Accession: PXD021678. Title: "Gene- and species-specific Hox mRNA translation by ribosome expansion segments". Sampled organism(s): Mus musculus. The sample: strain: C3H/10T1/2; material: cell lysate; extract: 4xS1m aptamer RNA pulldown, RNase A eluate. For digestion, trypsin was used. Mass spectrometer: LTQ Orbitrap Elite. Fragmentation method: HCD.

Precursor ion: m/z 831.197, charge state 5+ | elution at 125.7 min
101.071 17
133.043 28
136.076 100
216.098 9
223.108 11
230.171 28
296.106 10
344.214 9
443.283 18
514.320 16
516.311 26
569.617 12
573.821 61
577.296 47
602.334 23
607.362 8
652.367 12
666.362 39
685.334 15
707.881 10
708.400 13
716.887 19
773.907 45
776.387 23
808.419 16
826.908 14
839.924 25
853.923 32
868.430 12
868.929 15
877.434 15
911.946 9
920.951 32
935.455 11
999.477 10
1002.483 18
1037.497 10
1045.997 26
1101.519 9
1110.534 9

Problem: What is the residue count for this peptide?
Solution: 30 residues in total.

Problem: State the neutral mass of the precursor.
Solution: Using (m/z − 1.00728) × 5, the mass is 4150.949 Da.

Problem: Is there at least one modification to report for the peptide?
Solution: Yes, the peptide is modified: a TMT 6/10/11-plex tag on the N-terminus, carbamidomethylation on C4, a TMT 6/10/11-plex tag on K5, deamidation on N6, carbamidomethylation on C11, oxidation on M18, carbamidomethylation on C23 and a TMT 6/10/11-plex tag on K30.

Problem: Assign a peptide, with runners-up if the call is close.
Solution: [TMT6plex]-NVAC[Carbamidomethyl]K[TMT6plex]N[Deamidated]GQTNC[Carbamidomethyl]YQSYSTM[Oxidation]SITDC[Carbamidomethyl]RETGSSK[TMT6plex]
Match probability: 0.99

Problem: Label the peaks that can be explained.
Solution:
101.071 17 imm(Q)
133.043 28 imm(C(cam))
136.076 100 imm(Y)
216.098 9 internal TN
223.108 11 ?
230.171 28 whole tag
296.106 10 ?
344.214 9 b1
443.283 18 b2
514.320 16 b3
516.311 26 b5²⁺
569.617 12 ?
573.821 61 b6²⁺
577.296 47 y8²⁺
602.334 23 b7²⁺
607.362 8 y4
652.367 12 ?
666.362 39 b8²⁺
685.334 15 y10²⁺
707.881 10 b9-H2O²⁺
708.400 13 ?
716.887 19 b9²⁺
773.907 45 b10²⁺
776.387 23 y12-H2O²⁺
808.419 16 ?
826.908 14 ?
839.924 25 ?
853.923 32 b11²⁺
868.430 12 ?
868.929 15 ?
877.434 15 ?
911.946 9 ?
920.951 32 ?
935.455 11 b12²⁺
999.477 10 b13²⁺
1002.483 18 ?
1037.497 10 ?
1045.997 26 ?
1101.519 9 ?
1110.534 9 ?